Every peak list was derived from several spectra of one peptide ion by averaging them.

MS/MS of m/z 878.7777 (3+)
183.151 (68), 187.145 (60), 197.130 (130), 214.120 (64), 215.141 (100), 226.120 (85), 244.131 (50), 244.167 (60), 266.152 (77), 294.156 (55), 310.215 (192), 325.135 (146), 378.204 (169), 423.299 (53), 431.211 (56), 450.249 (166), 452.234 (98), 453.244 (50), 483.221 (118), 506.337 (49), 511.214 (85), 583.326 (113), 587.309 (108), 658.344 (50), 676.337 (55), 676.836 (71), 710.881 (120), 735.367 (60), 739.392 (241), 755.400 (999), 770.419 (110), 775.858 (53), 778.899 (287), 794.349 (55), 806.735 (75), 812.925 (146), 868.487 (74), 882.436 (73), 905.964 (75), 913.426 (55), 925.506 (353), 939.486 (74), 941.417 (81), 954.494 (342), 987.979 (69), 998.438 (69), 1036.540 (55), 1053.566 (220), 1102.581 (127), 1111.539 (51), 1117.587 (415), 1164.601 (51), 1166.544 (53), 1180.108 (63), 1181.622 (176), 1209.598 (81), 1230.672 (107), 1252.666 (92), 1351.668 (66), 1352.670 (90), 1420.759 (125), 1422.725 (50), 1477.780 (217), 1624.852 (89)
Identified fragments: 450.249 (y4), 587.309 (y5), 294.156 (y5(2+)), 658.344 (y6), 755.400 (y7), 378.204 (y7(2+)), 868.487 (y8), 925.506 (y9), 1053.566 (y10), 1181.622 (y11), 1252.666 (y12), 1420.759 (y14), 710.881 (y14(2+)), 1477.780 (y15), 739.392 (y15(2+)), 1624.852 (y16), 812.925 (y16(2+)), 905.964 (y17(2+)), 954.494 (y18(2+)), 1036.540 (y10-NH3), 1164.601 (y11-NH3), 226.120 (internal-GPA), 431.211 (internal-PWF)
Call: GGIPLCWPWFGPAAQQGLPAHGFAR, 99%
Mods: none | Elemental formula: C125H176N34O28S | Theoretical neutral mass: 2633.3114 Da | Cleavages seen: 14 of 24 | Stretches of unproven order: G1-W7, P12-A13, G22-R25

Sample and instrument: Origin (species): Escherichia coli. MS2 fragmentation method: HCD.